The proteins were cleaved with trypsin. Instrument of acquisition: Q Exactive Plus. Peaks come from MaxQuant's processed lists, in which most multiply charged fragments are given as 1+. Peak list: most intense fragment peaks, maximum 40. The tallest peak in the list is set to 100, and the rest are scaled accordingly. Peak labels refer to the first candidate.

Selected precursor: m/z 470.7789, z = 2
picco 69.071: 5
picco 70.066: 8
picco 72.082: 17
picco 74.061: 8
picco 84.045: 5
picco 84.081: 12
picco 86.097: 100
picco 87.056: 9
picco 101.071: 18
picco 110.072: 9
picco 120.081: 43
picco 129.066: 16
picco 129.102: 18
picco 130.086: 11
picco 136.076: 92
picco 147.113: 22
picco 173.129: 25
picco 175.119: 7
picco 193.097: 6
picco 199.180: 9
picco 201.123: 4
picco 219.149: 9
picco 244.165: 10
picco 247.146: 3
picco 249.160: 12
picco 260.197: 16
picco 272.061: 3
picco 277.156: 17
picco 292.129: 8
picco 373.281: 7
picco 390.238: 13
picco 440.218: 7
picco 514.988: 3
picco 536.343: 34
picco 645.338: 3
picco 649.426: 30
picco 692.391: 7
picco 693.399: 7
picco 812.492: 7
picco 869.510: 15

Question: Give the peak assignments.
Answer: y1 (147.113); y2 (260.197); y3 (373.281); y4 (536.343); y5 (649.426); y6 (812.492); y7 (869.510); b2 (129.066); b3 (292.129); y1-H2O (129.102); y1-NH3 (130.086); a2 (101.071); internal-YL-CO (249.160); internal-YL (277.156); internal-LYL (390.238); internal-YLY (440.218); imm. K-NH3 (84.081); imm. L/I (86.097); imm. Y (136.076)

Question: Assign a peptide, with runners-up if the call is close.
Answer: AGYLYLIK
Estimated confidence: 0.99

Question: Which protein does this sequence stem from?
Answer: Conserved repeat domain protein (Fjoh_3952, A5FCV7), residues 3184 to 3191.